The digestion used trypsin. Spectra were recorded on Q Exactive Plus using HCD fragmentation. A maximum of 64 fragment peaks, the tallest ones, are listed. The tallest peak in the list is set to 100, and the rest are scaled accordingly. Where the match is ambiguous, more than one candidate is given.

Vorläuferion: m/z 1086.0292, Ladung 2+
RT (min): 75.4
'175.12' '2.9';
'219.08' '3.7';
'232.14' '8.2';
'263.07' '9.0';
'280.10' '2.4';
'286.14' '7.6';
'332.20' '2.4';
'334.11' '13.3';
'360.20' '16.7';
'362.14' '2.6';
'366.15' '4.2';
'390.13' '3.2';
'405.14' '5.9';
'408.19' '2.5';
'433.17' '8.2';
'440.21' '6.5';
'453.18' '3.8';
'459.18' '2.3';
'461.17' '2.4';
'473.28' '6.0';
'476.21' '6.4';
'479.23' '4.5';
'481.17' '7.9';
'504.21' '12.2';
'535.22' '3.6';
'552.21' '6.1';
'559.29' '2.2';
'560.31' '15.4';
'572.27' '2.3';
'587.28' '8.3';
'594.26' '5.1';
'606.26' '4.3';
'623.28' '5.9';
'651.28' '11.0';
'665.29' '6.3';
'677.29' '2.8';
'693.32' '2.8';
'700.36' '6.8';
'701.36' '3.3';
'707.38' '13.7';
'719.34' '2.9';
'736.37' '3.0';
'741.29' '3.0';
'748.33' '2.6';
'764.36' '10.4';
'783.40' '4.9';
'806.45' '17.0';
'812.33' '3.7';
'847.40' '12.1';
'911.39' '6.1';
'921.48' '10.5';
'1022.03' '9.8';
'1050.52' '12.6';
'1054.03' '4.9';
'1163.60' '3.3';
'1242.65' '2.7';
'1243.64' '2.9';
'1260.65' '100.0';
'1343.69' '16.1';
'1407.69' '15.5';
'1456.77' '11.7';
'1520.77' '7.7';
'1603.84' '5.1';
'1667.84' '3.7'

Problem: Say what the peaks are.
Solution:
175.12 y1
232.14 y2
360.20 y3
473.28 y4
560.31 y5
707.38 y6
806.45 y7
921.48 y8
1050.52 y9
1163.60 y10
1260.65 y11
1407.69 y12
1520.77 y13
1667.84 y14
286.14 b3
433.17 b4
504.21 b5
651.28 b6
764.36 b7
911.39 b8
1242.65 y11-H2O
1243.64 y11-NH3
1343.69 y12-CH4SO
1456.77 y13-CH4SO
1603.84 y14-CH4SO
440.21 b5-CH4SO
587.28 b6-CH4SO
700.36 b7-CH4SO
847.40 b8-CH4SO
476.21 a5
623.28 a6
736.37 a7
1054.03 precursor-CH4SO++
219.08 internal M(ox)A
263.07 internal DM(ox)
332.20 internal AFL
334.11 internal DM(ox)A
362.14 internal VDM(ox)
366.15 internal M(ox)AF
408.19 internal FLM(ox)
479.23 internal M(ox)AFL
481.17 internal DM(ox)AF

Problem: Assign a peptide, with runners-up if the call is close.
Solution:
* AVDM(ox)AFLM(ox)PIEDVFSIQGR [99%]

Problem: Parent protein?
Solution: Elongation factor Tu-A (tufA, Q9KV37), residues 206 to 224; it is shared, with other genes numbering 1.